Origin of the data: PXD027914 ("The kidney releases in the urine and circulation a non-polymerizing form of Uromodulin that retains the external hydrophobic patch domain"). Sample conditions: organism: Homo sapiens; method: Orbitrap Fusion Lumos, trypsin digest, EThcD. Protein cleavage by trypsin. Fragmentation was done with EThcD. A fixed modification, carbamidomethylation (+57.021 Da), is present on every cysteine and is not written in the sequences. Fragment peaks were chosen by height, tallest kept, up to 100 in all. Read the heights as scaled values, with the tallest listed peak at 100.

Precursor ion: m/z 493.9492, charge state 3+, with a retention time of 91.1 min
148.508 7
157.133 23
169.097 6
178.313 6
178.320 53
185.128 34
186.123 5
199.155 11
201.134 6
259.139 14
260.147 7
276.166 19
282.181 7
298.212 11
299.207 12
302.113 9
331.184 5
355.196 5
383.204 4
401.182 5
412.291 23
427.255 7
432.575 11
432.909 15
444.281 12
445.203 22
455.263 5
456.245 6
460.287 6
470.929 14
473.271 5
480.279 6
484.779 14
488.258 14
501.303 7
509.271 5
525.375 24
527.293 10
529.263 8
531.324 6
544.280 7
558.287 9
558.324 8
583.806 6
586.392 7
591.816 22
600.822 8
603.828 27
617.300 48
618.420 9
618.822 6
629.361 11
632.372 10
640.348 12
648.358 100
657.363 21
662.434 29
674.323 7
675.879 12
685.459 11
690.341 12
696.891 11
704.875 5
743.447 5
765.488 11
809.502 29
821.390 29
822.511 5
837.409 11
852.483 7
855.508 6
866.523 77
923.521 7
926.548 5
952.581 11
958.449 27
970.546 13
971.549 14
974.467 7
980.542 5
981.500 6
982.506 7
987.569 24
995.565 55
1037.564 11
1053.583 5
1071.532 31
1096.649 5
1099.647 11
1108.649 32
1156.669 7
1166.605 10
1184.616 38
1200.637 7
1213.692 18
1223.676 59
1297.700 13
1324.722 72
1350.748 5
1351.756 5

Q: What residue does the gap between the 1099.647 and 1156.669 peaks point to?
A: Gap 57.022: glycine (G), residue mass 57.021.

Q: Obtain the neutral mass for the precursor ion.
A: The calculation (m/z − 1.00728) × 3 returns 1478.826 Da.

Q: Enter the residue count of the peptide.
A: 15 residues.

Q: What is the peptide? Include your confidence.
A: AILEGGALLPFGGHK (prob. 0.99)

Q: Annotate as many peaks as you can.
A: a2 at 157.133, b2 at 185.128, b3 at 298.212, z4+H at 383.204, b4 at 427.255, y13^3 at 432.575, y13^3+i at 432.909, c4 at 444.281, c5 at 501.303, y11^2 at 527.293, z5 at 529.263, c6 at 558.324, z12^2 at 583.806, y12^2 at 591.816, c7 at 629.361, z13^2 at 640.348, y13^2 at 648.358, c14^2 at 675.879, z14^2 at 696.891, z8 at 852.483, z9 at 923.521, c10 at 952.581, z10 at 980.542, z11 at 1037.564, y11 at 1053.583, c11 at 1099.647, c12 at 1156.669, z12 at 1166.605, c13 at 1213.692, c14 at 1350.748, c14+i at 1351.756
Looks chimeric with: APILLHFGELDTR (3+), giving b2 at 169.097, y2 at 276.166, b3 at 282.181, y6 at 690.341, y7 at 837.409, y8 at 974.467, y10 at 1200.637